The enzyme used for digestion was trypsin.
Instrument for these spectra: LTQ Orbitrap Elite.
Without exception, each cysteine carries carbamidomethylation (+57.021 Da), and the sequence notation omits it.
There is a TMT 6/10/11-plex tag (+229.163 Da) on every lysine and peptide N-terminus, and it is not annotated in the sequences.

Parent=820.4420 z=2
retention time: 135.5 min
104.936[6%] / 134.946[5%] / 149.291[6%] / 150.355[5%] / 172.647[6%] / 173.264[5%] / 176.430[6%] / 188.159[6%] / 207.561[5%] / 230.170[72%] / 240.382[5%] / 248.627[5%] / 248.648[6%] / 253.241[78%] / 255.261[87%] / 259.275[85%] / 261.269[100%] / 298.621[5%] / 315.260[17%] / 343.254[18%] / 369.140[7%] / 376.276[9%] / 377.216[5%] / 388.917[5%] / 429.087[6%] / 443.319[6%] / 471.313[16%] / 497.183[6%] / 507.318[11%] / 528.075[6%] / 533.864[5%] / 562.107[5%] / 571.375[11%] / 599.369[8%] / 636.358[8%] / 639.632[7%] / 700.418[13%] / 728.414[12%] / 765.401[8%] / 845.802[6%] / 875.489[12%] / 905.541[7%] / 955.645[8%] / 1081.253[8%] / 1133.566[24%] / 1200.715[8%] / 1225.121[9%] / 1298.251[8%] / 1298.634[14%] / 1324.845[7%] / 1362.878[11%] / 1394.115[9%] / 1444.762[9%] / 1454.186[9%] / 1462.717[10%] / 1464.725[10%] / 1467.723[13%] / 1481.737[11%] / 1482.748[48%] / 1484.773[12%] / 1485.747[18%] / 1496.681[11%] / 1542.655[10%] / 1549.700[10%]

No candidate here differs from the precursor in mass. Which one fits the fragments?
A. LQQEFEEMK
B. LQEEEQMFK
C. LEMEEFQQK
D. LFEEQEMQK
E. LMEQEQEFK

Best fit: A
A count of matched b and y ions gives 10 for A, 3 for B, 2 for C, 2 for D and 2 for E.

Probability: 99%
Peaks accounted for: intact tag (230.170) | b7 (1133.566) | b1 (343.254) | a1 (315.260) | b2 (471.313) | a4 (700.418) | b5 (875.489) | b4 (728.414) | a3 (571.375) | y2 (507.318) | y1 (376.276) | y4 (765.401) | y3 (636.358) | b3 (599.369) | a2 (443.319)